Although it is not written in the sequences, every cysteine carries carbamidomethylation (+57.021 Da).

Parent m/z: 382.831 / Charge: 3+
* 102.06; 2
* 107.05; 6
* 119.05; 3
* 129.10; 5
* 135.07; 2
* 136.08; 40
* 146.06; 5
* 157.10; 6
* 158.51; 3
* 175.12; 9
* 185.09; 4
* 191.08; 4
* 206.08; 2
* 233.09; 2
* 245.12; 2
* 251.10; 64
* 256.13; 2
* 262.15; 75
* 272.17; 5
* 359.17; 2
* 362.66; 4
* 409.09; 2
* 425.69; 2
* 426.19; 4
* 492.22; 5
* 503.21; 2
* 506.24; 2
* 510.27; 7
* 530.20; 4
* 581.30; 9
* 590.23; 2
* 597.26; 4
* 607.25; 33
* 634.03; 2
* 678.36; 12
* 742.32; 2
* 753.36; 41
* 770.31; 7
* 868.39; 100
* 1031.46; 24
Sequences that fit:
- DYDRGYDSR: near certain, 99%
PTMs: none | Molecular formula: C47H67N15O19 | Share of listed intensity explained: 81% | Source protein: Eukaryotic translation initiation factor 4B (EIF4B, P23588) | Location: 265-273 | Neutral mass: 1145.471 Da | Residues the ladder does not order: none
Fragment annotation:
* 102.06; 2 = ?
* 107.05; 6 = ?
* 119.05; 3 = ?
* 129.10; 5 = ?
* 135.07; 2 = ?
* 136.08; 40 = imm(Y)
* 146.06; 5 = ?
* 157.10; 6 = ?
* 158.51; 3 = ?
* 175.12; 9 = y1
* 185.09; 4 = ?
* 191.08; 4 = ?
* 206.08; 2 = ?
* 233.09; 2 = ?
* 245.12; 2 = y2-NH3
* 251.10; 64 = a2
* 256.13; 2 = ?
* 262.15; 75 = y2
* 272.17; 5 = ?
* 359.17; 2 = y3-H2O
* 362.66; 4 = ?
* 409.09; 2 = ?
* 425.69; 2 = y7-H2O²⁺
* 426.19; 4 = ?
* 492.22; 5 = internal YDRG
* 503.21; 2 = ?
* 506.24; 2 = ?
* 510.27; 7 = ?
* 530.20; 4 = ?
* 581.30; 9 = ?
* 590.23; 2 = b5-NH3
* 597.26; 4 = y5
* 607.25; 33 = b5
* 634.03; 2 = ?
* 678.36; 12 = ?
* 742.32; 2 = a6
* 753.36; 41 = y6
* 770.31; 7 = b6
* 868.39; 100 = y7
* 1031.46; 24 = y8

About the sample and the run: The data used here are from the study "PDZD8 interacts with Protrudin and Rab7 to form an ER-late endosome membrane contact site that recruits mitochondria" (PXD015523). The sample under study is from Homo sapiens. DSP-crosslinked HCT116 lysates; antibody pull-down on protein G magnetic beads, on-column trypsin digestion, C18 StageTips; 50 cm PepMap column, 140 min gradient, Q Exactive Plus, data-dependent top-10 HCD; MaxQuant/Andromeda peak lists. Sample conditions: strain: HCT116; material: cells; treatment: DSP crosslinking; extract: immunoprecipitation, on-bead tryptic digest. Proteolysis was carried out with trypsin. The spectra were recorded on Q Exactive Plus. Where isotope peaks gave a fragment's charge, it was converted to its singly charged m/z.